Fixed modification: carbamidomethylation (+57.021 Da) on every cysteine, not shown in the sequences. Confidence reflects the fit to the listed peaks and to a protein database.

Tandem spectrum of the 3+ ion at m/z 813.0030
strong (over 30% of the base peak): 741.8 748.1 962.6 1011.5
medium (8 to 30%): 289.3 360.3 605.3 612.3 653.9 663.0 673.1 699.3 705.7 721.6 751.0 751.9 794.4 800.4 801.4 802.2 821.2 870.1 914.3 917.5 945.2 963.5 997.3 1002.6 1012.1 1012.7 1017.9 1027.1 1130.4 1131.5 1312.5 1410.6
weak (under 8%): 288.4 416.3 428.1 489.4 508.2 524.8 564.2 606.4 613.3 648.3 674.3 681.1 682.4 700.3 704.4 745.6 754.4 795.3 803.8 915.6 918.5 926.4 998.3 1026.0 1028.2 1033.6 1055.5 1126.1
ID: WTKPSVTNIS[+79.9663]LDEDS[+79.9663]DEAGGR
Probability correct: 0.98
Mods: phosphorylation on S10 and phosphorylation on S15; Elemental formula: C95H151N27O44P2; Theoretical neutral mass: 2435.9883 Da; Precursor error: -0.5 ppm; Share of listed intensity explained: 53%; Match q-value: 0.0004
Peak assignments: y3 +GGR = 289.3 | y4 +A = 360.3 | y5 +E = 489.4 | y9 2+ = 508.2 | y10 +D = 1130.4 | y12 +S[+79.9663]L = 1410.6 | y12 2+ = 705.7 | y15 2+ +TNI = 870.1 | y18 2+ +PSV = 1011.5 | y20 2+ +TK = 1126.1 | y20 3+ = 751.0 | b3 +WTK = 416.3 | b6 +PSV = 699.3 | b7 +T = 800.4 | b8 +N = 914.3 | b15 2+ = 917.5 | y7-H3PO4 = 673.1 | y9-H2O = 997.3 | y12-H3PO4 = 1312.5 | y18-H2O 2+ = 1002.6 | b11-H3PO4 2+ = 605.3 | b12-H3PO4 2+ = 663.0 | b16-H3PO4 2+ = 926.4 | b18-H3PO4 2+ = 1026.0 | y18-H3PO4 2+ or y17 2+ = 962.6 | y7-H3PO4 M+1 = 674.3 | b6 M+1 = 700.3 | y10 M+1 = 1131.5

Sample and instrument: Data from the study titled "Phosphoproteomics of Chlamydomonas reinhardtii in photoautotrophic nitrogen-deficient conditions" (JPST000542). Peptides were generated by digestion with trypsin. Data were collected on LTQ Orbitrap. MS2 resolution: low (0.5 m/z tolerance).